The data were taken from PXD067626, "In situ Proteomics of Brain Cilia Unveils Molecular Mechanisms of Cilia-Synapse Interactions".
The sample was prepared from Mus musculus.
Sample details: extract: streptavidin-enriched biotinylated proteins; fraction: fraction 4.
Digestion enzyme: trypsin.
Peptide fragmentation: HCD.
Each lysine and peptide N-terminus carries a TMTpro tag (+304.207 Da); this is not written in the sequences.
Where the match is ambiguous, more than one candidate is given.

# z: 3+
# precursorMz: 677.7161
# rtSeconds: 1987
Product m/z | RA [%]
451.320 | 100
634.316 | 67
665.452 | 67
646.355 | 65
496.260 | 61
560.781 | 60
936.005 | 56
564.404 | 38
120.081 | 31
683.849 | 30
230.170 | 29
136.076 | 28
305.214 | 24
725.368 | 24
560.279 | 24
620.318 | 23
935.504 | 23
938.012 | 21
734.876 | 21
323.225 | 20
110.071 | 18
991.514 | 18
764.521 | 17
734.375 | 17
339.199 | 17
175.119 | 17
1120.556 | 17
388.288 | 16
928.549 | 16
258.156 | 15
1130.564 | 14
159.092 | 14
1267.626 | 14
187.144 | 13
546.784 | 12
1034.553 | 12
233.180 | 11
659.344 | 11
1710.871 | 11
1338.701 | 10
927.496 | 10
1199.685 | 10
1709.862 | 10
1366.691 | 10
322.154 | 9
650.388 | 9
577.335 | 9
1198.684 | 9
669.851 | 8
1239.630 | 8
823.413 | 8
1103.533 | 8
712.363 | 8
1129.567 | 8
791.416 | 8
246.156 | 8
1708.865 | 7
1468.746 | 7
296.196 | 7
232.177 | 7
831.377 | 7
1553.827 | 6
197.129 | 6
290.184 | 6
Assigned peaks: imm F = 120.081 | whole tag = 305.214 | b3^2+ = 339.199 | y1 = 451.320 | b6^2+ = 496.260 | b7^2+ = 560.781 | y2 = 564.404 | b8^2+ = 634.316 | y3 = 665.452 | b9^2+ = 683.849 | b10-H2O^2+ = 725.368 | b10^2+ = 734.375 | b10^2+ 13C = 734.876 | y4 = 764.521 | b6 = 991.514 | b7-NH3 = 1103.533 | b7 = 1120.556 | a8 = 1239.630 | b8 = 1267.626 | a9 = 1338.701 | b9 = 1366.691
Candidate peptides:
* RTN(+0.98)AENEFVTIK	85%
* RTNAEN(+0.98)EFVTIK	10%
Localization is not certain.
Modifications: deamidation on N3 | Monoisotopic mass: 2030.1294 Da | Error: -1.4 ppm | Residues the ladder does not order: R1-N3, A4-N6